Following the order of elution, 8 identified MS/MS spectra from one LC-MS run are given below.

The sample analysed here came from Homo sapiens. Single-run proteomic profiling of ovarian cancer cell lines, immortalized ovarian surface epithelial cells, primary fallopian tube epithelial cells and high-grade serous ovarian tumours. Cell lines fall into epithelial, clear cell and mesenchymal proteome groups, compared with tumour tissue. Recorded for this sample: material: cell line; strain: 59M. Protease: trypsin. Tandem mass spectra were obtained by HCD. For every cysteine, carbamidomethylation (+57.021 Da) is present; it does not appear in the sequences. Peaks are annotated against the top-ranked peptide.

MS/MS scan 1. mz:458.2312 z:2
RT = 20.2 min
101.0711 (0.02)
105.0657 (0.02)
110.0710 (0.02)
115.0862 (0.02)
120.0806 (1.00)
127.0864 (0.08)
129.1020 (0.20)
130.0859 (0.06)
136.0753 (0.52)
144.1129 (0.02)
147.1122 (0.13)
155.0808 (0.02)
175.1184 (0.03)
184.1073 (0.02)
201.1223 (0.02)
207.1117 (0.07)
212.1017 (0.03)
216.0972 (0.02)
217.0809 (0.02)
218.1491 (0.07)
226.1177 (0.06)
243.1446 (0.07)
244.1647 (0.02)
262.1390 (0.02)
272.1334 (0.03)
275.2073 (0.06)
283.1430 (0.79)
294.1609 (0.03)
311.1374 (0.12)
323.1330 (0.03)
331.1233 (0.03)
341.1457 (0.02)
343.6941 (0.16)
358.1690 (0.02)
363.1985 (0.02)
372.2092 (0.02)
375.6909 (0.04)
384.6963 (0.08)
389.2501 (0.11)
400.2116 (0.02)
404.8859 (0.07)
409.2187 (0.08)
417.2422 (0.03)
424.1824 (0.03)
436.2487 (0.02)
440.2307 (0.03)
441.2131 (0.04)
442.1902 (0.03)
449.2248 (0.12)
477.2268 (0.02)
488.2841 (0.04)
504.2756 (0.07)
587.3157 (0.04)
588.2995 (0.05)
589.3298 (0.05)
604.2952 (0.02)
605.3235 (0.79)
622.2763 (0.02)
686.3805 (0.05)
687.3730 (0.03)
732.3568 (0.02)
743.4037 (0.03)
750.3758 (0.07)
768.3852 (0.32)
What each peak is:
147.11	y1+
275.21	y2+
389.25	y3+
504.28	y4+
605.32	y5+
768.39	y6+
384.70	y6++
311.14	b2+
129.10	y1-H2O+
130.09	y1-NH3+
587.32	y5-H2O+
588.30	y5-NH3+
294.16	y5-H2O++
750.38	y6-H2O+
375.69	y6-H2O++
283.14	a2+
449.22	p-H2O++
217.08	TD internal
243.14	NK internal
331.12	TDN internal
358.17	DNK internal
120.08	imm. F
136.08	imm. Y
Candidate peptides:
- FYTDNKK (99%)
Share of listed intensity explained: 76% | Bonds covered: 6 of 6 | Neutral mass: 914.448 Da | Residues the ladder does not order: none

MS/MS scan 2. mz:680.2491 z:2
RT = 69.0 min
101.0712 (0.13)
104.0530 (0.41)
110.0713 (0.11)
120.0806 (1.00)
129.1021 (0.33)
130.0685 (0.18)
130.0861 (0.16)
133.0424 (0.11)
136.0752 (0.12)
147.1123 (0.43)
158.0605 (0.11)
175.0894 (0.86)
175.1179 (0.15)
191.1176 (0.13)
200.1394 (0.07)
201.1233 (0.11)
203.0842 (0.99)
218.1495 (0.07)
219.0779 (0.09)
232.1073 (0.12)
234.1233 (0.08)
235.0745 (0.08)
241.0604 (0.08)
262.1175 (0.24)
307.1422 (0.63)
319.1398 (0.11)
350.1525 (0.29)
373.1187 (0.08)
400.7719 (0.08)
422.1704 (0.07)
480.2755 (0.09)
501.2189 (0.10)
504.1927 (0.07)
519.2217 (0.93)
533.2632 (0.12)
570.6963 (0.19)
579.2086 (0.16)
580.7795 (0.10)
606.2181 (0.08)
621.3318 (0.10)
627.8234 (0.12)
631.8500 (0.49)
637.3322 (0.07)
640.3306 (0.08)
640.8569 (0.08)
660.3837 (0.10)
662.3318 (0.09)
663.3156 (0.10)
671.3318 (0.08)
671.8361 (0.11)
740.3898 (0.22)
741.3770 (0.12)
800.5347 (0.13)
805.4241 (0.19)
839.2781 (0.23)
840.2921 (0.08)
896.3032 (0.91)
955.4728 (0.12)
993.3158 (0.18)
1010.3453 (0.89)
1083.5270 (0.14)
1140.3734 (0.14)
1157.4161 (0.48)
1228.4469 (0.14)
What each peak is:
147.11	y1+
307.14	y2+
422.17	y3+
519.22	y4+
839.28	y6+
896.30	y7+
1010.35	y8+
1157.42	y9+
579.21	y9++
1228.45	y10+
203.08	b2+
350.15	b3+
129.10	y1-H2O+
130.09	y1-NH3+
993.32	y8-NH3+
570.70	y9-NH3++
606.22	y10-NH3++
504.19	b5-NH3+
175.09	a2+
234.12	FN-CO internal
262.12	FN internal
319.14	FNG internal
373.12	CPD internal
104.05	imm. M
120.08	imm. F
133.04	imm. C(cam)
Candidate peptides:
- MAFNGCCPDCK (99%)
Share of listed intensity explained: 69% | Bonds covered: 9 of 10 | Neutral mass: 1358.484 Da | Residues the ladder does not order: none

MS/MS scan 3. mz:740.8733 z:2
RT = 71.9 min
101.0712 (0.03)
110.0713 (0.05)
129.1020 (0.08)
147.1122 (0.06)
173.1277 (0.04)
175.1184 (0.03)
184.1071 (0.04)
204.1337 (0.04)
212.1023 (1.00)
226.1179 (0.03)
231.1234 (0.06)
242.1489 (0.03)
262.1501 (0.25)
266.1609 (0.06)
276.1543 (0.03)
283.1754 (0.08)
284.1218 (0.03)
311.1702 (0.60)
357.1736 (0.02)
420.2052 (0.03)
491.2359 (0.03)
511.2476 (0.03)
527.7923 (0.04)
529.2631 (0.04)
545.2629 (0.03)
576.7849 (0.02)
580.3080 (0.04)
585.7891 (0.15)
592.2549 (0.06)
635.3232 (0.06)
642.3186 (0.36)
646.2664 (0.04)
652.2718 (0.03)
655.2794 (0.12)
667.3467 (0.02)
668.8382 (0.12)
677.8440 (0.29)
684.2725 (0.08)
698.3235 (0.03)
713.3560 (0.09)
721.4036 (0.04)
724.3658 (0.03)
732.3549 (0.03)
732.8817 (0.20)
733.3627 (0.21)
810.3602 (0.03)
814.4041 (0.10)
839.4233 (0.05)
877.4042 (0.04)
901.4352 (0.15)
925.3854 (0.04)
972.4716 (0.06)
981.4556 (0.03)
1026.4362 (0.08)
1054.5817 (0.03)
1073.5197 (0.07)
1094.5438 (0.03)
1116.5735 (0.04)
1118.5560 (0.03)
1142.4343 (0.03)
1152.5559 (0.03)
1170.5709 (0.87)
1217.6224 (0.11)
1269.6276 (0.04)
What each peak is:
175.12	y1+
262.15	y2+
545.26	y5+
642.32	y6+
713.36	y7+
814.40	y8+
901.44	y9+
972.47	y10+
1073.52	y11+
1170.57	y12+
585.79	y12++
635.32	y13++
212.10	b2+
311.17	b3+
580.31	b6+
839.42	b9+
1152.56	y12-H2O+
576.78	y12-H2O++
184.11	a2+
283.18	a3+
732.35	p-NH3++
284.12	PAD internal
357.17	PTAS internal
529.26	PTASTA internal
Candidate peptides:
- PNVPTASTAPPADSR (99%)
Share of listed intensity explained: 63% | Bonds covered: 11 of 14 | Neutral mass: 1479.732 Da | Residues the ladder does not order: P1-N2, P11-D13

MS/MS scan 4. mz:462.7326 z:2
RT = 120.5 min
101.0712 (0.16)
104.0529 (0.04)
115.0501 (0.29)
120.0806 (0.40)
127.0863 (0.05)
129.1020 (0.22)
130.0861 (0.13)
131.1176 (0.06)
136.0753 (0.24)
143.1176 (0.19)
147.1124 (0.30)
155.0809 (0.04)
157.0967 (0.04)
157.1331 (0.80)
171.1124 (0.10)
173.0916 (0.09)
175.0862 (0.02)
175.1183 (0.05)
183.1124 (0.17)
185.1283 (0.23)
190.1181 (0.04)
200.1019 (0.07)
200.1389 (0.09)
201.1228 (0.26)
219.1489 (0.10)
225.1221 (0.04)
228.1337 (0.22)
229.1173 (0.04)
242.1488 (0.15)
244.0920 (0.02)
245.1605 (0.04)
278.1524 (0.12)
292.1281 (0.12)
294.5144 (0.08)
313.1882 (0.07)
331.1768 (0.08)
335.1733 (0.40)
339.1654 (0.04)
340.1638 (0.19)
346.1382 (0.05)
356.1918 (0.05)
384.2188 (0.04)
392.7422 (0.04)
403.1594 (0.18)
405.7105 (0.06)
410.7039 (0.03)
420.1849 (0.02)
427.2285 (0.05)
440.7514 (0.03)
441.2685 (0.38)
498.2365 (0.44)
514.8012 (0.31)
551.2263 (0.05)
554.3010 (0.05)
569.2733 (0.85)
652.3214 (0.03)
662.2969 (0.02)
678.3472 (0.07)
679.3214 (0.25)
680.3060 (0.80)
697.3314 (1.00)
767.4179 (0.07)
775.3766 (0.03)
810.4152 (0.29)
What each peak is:
147.11	y1+
278.15	y2+
335.17	y3+
498.24	y4+
569.27	y5+
697.33	y6+
810.42	y7+
405.71	y7++
115.05	b1+
228.13	b2+
356.19	b3+
427.23	b4+
129.10	y1-H2O+
130.09	y1-NH3+
680.31	y6-NH3+
339.17	b3-NH3+
200.14	a2+
200.10	QA internal
242.15	IQ internal
292.13	AYG internal
313.19	IQA internal
420.18	QAYG internal
101.07	imm. Q
104.05	imm. M
136.08	imm. Y
Candidate peptides:
- [+43.0058]-AIQAYGMK (99%)
Share of listed intensity explained: 57% | Bonds covered: 7 of 7 | Neutral mass: 923.451 Da | Residues the ladder does not order: none

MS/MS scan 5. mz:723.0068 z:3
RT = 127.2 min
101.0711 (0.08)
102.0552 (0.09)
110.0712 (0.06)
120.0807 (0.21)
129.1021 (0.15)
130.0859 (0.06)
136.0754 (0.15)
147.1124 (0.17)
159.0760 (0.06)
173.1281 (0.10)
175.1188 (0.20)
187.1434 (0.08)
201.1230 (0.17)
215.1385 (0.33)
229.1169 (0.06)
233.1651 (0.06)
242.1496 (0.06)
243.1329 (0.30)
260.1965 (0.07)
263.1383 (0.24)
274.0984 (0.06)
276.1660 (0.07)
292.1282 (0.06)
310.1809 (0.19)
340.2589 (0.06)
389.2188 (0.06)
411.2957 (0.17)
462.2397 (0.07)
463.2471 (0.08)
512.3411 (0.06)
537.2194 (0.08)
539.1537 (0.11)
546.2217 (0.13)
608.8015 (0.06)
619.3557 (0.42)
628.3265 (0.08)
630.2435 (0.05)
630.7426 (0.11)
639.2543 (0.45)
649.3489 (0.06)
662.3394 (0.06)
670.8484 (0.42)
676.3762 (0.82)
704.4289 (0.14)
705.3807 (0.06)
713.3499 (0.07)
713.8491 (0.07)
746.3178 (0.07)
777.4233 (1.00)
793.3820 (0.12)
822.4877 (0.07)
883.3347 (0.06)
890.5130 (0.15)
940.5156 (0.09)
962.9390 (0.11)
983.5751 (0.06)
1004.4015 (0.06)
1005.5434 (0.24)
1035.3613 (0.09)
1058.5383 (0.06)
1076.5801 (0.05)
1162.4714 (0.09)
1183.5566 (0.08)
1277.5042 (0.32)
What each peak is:
175.12	y1+
619.36	y5+
310.18	y5++
676.38	y6+
777.42	y7+
389.22	y7++
890.51	y8+
1005.54	y9+
1076.58	y10+
962.94	y17++
243.13	b2+
1004.40	b8+
546.22	b9++
1162.47	b10+
1277.50	b11+
639.25	b11++
746.32	b13++
537.22	b9-H2O++
630.24	b11-H2O++
630.74	b11-NH3++
215.14	a2+
159.08	SA internal
201.12	DI-CO internal
229.12	DI internal
102.06	imm. E
120.08	imm. F
Candidate peptides:
- IEEDRCSNSADITGPSFIR (99%)
Share of listed intensity explained: 62% | Bonds covered: 9 of 18 | Neutral mass: 2165.999 Da | Residues the ladder does not order: I1-E2, E3-N8, P15-I18

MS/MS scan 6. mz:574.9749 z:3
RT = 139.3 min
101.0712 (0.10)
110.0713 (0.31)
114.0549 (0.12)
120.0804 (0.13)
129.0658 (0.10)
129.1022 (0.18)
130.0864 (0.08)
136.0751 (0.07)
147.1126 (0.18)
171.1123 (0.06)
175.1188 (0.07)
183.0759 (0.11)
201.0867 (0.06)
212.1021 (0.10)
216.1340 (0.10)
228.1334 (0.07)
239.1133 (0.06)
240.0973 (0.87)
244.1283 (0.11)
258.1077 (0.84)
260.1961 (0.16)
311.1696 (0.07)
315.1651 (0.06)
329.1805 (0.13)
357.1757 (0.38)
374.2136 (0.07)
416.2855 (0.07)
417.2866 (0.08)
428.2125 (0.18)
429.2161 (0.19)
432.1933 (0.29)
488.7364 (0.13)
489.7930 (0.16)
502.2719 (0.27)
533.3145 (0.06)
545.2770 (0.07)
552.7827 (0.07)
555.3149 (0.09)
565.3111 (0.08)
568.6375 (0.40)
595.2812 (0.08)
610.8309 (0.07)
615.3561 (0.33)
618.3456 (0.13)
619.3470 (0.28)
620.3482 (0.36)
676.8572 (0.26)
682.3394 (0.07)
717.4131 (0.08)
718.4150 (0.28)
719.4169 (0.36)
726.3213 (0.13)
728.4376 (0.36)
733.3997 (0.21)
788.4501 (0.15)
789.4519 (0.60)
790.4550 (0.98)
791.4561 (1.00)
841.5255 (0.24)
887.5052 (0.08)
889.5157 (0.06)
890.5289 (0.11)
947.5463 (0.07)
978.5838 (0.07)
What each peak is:
175.12	y1+
374.21	y3+
502.27	y4+
615.36	y5+
728.44	y6+
841.53	y7+
978.58	y8+
489.79	y8++
555.31	y9++
676.86	y11++
733.40	y12++
610.83	b10++
239.11	b2-H2O+
240.10	b2-NH3+
595.28	b5-H2O+
726.32	b6-H2O+
432.19	b7-H2O++
488.74	b8-H2O++
545.28	b9-H2O++
101.07	a1+
568.64	p-H2O+++
357.18	INE internal
110.07	imm. H
Candidate peptides:
- QQINEMHLLIQQAR at M+1 (90%)
Share of listed intensity explained: 38% | Bonds covered: 10 of 13 | Neutral mass: 1721.903 Da (M+1 peak) | Residues the ladder does not order: N4-E5, Q12-A13

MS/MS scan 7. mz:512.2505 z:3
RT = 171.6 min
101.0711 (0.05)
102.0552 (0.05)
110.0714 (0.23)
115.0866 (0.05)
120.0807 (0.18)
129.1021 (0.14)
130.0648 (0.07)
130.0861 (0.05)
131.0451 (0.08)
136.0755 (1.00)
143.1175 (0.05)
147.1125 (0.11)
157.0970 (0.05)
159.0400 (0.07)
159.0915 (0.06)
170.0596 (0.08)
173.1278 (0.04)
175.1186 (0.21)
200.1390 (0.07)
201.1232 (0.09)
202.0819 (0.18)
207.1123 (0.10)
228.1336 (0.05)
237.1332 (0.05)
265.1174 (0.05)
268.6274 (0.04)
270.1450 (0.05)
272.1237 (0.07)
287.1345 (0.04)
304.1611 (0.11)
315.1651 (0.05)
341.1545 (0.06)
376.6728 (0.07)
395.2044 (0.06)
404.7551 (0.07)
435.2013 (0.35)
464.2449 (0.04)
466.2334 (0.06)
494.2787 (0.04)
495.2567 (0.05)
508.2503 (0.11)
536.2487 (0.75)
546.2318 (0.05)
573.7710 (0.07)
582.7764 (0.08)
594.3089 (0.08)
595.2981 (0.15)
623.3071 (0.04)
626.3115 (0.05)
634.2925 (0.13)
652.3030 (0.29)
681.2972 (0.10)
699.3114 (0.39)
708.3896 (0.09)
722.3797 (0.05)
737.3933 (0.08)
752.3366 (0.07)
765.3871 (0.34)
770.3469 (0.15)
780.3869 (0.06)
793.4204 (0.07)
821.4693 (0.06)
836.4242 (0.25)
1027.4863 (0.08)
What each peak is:
175.12	y1+
304.16	y2+
435.20	y3+
536.25	y4+
268.63	y4++
699.31	y5+
770.35	y6+
1027.49	y9+
582.78	y10++
159.04	b1+
272.12	b2+
508.25	b4+
652.30	b6+
765.39	b7+
836.42	b8+
287.13	y2-NH3+
681.30	y5-H2O+
341.15	y5-H2O++
752.34	y6-H2O+
376.67	y6-H2O++
573.77	y10-H2O++
623.31	y11-H2O++
634.29	b6-H2O+
131.05	a1+
737.39	a7+
237.13	VH internal
265.12	YT internal
395.20	HSGL internal
102.06	imm. E
110.07	imm. H
136.08	imm. Y
Candidate peptides:
- [+43.0058]-DIVHSGLAYTMER (90%)
Share of listed intensity explained: 69% | Bonds covered: 11 of 12 | Neutral mass: 1533.730 Da | Residues the ladder does not order: S5-G6

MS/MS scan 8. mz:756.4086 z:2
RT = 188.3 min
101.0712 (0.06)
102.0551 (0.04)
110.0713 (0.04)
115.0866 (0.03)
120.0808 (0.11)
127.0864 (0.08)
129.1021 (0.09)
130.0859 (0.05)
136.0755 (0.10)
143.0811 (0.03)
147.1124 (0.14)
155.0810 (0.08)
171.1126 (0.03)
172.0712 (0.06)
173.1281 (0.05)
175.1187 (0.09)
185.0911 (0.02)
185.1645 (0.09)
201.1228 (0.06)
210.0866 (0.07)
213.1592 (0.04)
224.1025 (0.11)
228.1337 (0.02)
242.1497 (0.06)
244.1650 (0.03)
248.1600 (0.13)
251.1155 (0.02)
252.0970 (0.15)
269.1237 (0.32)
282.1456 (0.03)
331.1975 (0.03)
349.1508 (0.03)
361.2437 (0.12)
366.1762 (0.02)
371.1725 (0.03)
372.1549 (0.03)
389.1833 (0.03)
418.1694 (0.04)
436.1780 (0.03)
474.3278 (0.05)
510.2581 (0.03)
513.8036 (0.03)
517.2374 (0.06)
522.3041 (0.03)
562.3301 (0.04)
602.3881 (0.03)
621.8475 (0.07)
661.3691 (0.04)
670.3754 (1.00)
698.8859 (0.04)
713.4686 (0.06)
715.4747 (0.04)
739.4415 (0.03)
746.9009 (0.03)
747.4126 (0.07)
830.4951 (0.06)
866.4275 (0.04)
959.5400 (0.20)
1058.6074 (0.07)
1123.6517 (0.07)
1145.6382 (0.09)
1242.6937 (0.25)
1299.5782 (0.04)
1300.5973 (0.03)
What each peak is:
147.11	y1+
248.16	y2+
361.24	y3+
474.33	y4+
602.39	y5+
715.47	y6+
830.50	y7+
959.54	y8+
1058.61	y9+
1145.64	y10+
1242.69	y11+
621.85	y11++
670.38	y12++
698.89	y13++
172.07	b2+
269.12	b3+
366.18	b4+
129.10	y1-H2O+
130.09	y1-NH3+
661.37	y12-H2O++
251.12	b3-H2O+
252.10	b3-NH3+
349.15	b4-NH3+
436.18	b5-NH3+
746.90	p-H2O++
127.09	GP-CO internal
155.08	GP internal
185.09	PS internal
242.15	LQ internal
282.15	PPS internal
510.26	PPSVE internal
101.07	imm. Q
102.06	imm. E
Candidate peptides:
- NGPPSVEDLQILTK at M+1 (90%)
Share of listed intensity explained: 70% | Bonds covered: 13 of 13 | Neutral mass: 1510.803 Da (M+1 peak) | Residues the ladder does not order: none